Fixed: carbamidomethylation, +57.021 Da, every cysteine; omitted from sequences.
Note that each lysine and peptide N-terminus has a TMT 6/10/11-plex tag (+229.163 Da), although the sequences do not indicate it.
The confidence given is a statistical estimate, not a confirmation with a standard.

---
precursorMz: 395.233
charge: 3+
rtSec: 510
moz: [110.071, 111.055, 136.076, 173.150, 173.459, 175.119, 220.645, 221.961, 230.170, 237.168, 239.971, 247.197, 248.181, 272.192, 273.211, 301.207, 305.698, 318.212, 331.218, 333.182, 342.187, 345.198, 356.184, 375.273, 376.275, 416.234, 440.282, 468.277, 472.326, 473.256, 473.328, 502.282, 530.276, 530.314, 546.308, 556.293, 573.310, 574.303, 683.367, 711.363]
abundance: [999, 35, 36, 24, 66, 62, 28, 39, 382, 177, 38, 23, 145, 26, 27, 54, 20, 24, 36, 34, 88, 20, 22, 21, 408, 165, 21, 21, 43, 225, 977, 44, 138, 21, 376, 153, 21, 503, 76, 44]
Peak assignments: 376.28: y1 +K, 473.33: y2 +P, 237.17: y2(2+), 305.70: y3(2+) +H, 301.21: b1 +A, 416.23: b2 +N[+0.9840], 473.26: b3 +G, 574.30: b4 +T, 711.36: b5 +H, 356.18: b5(2+), 556.29: b4-H2O, 273.21: a1, 546.31: a4, 683.37: a5, 110.07: immonium H, 230.17: intact tag
Best candidate: AN[+0.9840]GTHPK (prob. 99%)
Modifications: deamidation on N2; Formula: C46[13C]8H88N12[15N]2O15; Share of listed intensity explained: 81%; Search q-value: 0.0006; Observed mass: 1182.677 Da

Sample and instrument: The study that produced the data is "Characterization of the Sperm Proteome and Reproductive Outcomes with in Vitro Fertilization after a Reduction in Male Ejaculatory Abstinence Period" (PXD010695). The sample was obtained from Homo sapiens. Sample details: material: sperm from semen; clinical group: normal. The peptides come from proteins digested with trypsin. The fragmentation method was HCD, and the measurements were made on Orbitrap Fusion.